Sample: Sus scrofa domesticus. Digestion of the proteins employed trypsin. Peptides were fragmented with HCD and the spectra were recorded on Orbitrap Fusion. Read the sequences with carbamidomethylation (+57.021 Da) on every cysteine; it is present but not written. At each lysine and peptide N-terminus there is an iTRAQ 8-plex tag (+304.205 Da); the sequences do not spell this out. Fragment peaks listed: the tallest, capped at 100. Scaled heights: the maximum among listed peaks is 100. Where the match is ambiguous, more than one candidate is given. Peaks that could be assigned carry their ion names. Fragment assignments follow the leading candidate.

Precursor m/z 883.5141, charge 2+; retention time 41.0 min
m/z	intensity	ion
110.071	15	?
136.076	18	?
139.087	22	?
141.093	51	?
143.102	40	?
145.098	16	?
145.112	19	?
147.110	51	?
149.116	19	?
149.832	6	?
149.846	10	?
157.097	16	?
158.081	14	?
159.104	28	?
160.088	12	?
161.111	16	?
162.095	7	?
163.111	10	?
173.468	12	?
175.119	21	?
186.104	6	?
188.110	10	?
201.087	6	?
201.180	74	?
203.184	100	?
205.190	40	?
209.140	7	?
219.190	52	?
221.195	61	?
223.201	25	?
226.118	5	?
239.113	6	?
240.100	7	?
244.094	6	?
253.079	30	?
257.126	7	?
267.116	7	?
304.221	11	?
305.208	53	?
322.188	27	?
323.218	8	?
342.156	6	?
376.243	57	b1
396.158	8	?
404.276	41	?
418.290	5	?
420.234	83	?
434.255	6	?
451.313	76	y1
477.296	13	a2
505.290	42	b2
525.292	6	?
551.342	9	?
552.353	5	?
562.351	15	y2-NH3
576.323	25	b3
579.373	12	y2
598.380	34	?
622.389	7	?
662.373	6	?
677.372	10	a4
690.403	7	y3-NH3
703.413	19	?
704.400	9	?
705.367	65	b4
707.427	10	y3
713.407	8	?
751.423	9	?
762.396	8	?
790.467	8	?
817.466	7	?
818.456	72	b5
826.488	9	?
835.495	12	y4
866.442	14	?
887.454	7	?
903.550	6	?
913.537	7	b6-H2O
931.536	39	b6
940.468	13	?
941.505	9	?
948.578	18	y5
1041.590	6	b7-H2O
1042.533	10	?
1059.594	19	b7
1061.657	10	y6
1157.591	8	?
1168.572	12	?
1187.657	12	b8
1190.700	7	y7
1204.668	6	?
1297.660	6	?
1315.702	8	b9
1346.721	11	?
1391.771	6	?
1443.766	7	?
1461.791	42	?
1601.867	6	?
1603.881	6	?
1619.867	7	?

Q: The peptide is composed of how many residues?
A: Number of residues: 10.

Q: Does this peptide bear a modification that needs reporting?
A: The answer is no.

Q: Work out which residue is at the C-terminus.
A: It is lysine (K).

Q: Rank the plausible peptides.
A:
- AEAELLQQQK, 99%